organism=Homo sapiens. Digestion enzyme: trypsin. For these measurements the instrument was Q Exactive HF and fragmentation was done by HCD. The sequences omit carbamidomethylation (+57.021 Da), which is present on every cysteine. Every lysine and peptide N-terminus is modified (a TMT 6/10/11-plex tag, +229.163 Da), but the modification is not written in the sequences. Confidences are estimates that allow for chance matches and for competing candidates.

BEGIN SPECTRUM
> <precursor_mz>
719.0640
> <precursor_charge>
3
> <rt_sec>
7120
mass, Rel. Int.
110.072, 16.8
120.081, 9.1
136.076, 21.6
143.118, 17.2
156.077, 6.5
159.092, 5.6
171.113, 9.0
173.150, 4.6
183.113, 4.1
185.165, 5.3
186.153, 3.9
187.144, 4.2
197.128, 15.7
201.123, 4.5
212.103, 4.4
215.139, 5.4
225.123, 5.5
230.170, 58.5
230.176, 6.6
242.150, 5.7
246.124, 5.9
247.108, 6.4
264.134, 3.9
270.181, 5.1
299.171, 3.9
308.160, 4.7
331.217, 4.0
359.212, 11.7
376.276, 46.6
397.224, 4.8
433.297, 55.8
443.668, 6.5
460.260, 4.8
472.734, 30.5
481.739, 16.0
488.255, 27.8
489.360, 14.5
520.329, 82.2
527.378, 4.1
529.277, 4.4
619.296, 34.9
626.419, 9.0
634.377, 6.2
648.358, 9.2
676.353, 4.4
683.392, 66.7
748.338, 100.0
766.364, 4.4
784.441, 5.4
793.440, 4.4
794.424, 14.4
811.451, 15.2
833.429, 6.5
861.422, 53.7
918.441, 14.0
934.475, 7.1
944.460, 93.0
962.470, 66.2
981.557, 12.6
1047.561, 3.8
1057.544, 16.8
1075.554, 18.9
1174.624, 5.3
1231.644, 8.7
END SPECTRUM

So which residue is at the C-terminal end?
Lysine (K)

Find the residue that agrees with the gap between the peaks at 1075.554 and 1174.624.
The residue matching the gap of 99.070 is valine (V), residue mass 99.068.

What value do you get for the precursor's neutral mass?
It comes to 2154.170 Da, via (m/z − 1.00728) × 3.

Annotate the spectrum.
| m/z | ion |
|---|---|
| 748.34 | b4 |
| 944.46 | b6-H2O |
| 520.33 | y3 |
| 683.39 | y4 |
| 962.47 | b6 |
| 230.17 | tag ion |
| 433.30 | y2 |
| 861.42 | b5 |
| 376.28 | y1 |
| 619.30 | b3 |
| 488.26 | b2 |
| 136.08 | immonium Y |
| 1075.55 | b7 |
| 143.12 | int GL-CO |
| 1057.54 | b7-H2O |
| 197.13 | int LT-H2O |
| 811.45 | y5 |
| 794.42 | y5-NH3 |
| 981.56 | y7 |
| 359.21 | b1 |
| 171.11 | int GL |
| 1231.64 | b9 |
| 934.48 | a6 |
| 833.43 | a5 |
| 242.15 | int LQ |
| 215.14 | int LT |
| 1174.62 | b8 |
| 270.18 | int LVG |
| 460.26 | a2 |
| 397.22 | y5-H2O^2 |
| 793.44 | y5-H2O |
| 187.14 | int LT-CO |
| 331.22 | a1 |
| 299.17 | int GLQ |
| 1047.56 | a7 |

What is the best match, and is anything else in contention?
EEMELTLVGLQYSGK, probability 0.99

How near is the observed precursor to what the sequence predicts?
Error in ppm: +2.5 (calculated m/z 719.0622).